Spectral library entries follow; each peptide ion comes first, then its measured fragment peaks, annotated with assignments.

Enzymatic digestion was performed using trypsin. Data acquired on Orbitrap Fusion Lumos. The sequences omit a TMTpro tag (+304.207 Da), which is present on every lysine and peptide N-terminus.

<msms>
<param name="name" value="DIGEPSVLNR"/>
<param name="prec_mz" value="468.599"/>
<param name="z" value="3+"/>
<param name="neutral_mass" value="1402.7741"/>
<x>110.071 209.091 226.811 226.827 227.102 272.134 294.693 305.215 323.225 335.203 343.202 378.737 388.288 402.246 404.780 418.298 420.242 440.284 451.319 454.814 471.267 501.315 521.339 533.325 549.338 588.339 590.345 598.329 620.412 623.407 639.356 648.405 667.389 685.329 685.398 691.396 710.396 719.390 756.468 839.433</x>
<h>395 94 338 979 195 102 422 343 177 120 436 161 129 311 200 512 987 121 572 158 122 430 90 455 741 949 832 99 103 114 379 484 101 114 999 219 341 424 210 236</h>
<annotation>"" "int EP-H2O" "" "" "int EP" "y_2-NH3" "" "whole tag" "" "" "y_6++" "" "" "y_3" "" "" "b_1" "" "" "" "" "y_4" "" "b_2" "" "" "b_3" "" "" "" "" "" "y_6-H2O" "" "y_6" "a_4" "" "b_4" "" ""</annotation>
</msms>
Estimated confidence: 0.99

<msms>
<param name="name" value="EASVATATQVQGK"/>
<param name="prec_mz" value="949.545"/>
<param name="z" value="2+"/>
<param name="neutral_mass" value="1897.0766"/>
<x>226.822 230.171 233.180 434.257 451.320 505.294 508.342 592.323 619.377 636.399 691.397 692.392 735.466 745.473 762.434 862.481 863.480 864.530 934.514 941.038 964.578 1035.574 1036.593 1038.330 1052.603 1136.657 1146.610 1164.618 1207.693 1262.696 1391.757 1394.787 1465.824 1720.929 1725.942 1736.958 1737.947 1740.955 1741.954 1743.960</x>
<h>999 58 52 265 110 143 357 261 73 326 255 76 158 84 255 55 129 50 116 103 64 64 73 50 50 108 69 109 114 100 75 58 104 66 53 83 402 64 242 257</h>
<annotation>"" "" "" "b_1" "y_1" "b_2" "y_2" "b_3" "y_3-NH3" "y_3" "b_4" "" "y_4" "" "b_5" "" "b_6" "" "b_7" "parent-NH3++" "y_6" "b_8" "" "" "" "y_8" "b_9-NH3" "" "y_9" "b_10" "" "" "" "" "" "" "" "" "" ""</annotation>
</msms>
Estimated confidence: 0.99

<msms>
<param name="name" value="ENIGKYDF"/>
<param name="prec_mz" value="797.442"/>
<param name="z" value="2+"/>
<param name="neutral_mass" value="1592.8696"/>
<x>226.813 226.830 230.170 233.178 305.213 406.261 434.256 548.300 561.858 575.855 633.386 657.389 661.382 714.901 718.404 723.904 735.430 768.419 788.928 876.480 933.496 989.574 990.571 993.574 1046.581 1156.640 1160.621 1267.666 1268.658 1271.668 1274.676 1289.673 1364.708 1415.712 1418.721 1431.740 1432.740 1433.736 1436.742 1438.752</x>
<h>166 149 178 113 168 81 294 319 70 216 196 88 305 497 114 171 77 72 64 109 401 69 89 156 97 110 196 72 149 213 78 126 85 100 100 71 454 614 999 379</h>
<annotation>"" "" "" "" "whole tag" "a_1" "b_1" "b_2" "" "b_5++" "a_3" "b_6++" "b_3" "b_7++" "b_4" "" "" "int GKYD" "parent-NH3++" "y_4" "y_5" "" "" "" "y_6" "" "y_7" "" "" "" "" "" "" "" "" "" "" "" "" ""</annotation>
</msms>
Estimated confidence: 0.99

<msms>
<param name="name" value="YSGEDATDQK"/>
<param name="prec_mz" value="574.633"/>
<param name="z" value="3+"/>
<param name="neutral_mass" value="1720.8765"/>
<x>159.076 187.071 217.081 226.818 227.066 245.076 270.107 281.187 281.678 290.192 297.663 300.669 302.097 305.213 339.193 371.189 388.288 389.129 419.697 440.283 451.319 468.277 527.261 537.299 555.308 561.365 562.351 579.376 612.330 659.368 676.393 677.380 694.404 713.378 741.373 795.449 838.388 855.396 856.398 927.436</x>
<h>46 90 67 156 42 44 55 104 120 51 41 45 61 174 50 58 80 68 78 62 835 393 47 48 348 54 413 375 351 40 45 62 360 96 430 132 74 45 999 291</h>
<annotation>"int GE-CO" "int GE" "int TD" "" "int ED-H2O" "int ED" "" "" "y_2-NH3++" "y_2++" "" "" "int GED" "whole tag" "y_3-NH3++" "" "" "int SGED" "" "a_1" "y_1" "b_1" "" "b_2-H2O" "b_2" "y_2-H2O" "y_2-NH3" "y_2" "b_3" "" "y_3-H2O" "y_3-NH3" "y_3" "a_4" "b_4" "y_4" "b_5-H2O" "" "b_5" "b_6"</annotation>
</msms>
Estimated confidence: 0.99